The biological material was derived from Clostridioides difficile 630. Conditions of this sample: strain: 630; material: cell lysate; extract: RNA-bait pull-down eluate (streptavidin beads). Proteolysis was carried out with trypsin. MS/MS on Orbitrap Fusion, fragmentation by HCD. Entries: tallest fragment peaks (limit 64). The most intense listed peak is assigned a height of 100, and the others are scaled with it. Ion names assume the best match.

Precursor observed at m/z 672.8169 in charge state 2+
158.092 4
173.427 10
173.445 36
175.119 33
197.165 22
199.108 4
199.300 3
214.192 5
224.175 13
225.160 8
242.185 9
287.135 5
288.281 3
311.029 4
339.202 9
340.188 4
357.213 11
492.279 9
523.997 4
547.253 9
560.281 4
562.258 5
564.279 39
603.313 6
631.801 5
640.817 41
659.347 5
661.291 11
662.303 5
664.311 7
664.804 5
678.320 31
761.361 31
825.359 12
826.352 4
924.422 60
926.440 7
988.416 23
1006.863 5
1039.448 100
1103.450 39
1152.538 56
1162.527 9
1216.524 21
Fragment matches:
  175.119 y1
  564.279 y4
  678.320 y5
  825.359 y6
  988.416 y7
  1103.450 y8
  1216.524 y9
  242.185 b2
  357.213 b3
  158.092 y1-NH3
  287.135 y2-NH3
  547.253 y4-NH3
  661.291 y5-NH3
  761.361 y6-CH4SO
  924.422 y7-CH4SO
  1039.448 y8-CH4SO
  1152.538 y9-CH4SO
  224.175 b2-H2O
  225.160 b2-NH3
  339.202 b3-H2O
  340.188 b3-NH3
  603.313 b5-CH4SO
  214.192 a2
  640.817 parent-CH4SO^2
  664.311 parent-NH3^2
Candidates, best first:
1) KLDYM(+15.99)NPYER (very strong, 99%)
Elemental formula: C59H89N15O19S
Error: +0.9 ppm
Matched intensity: 80%
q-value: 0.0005
Protein's organism: Clostridioides difficile
Neutral mass: 1343.619 Da
Order not shown by the fragments: P7-E9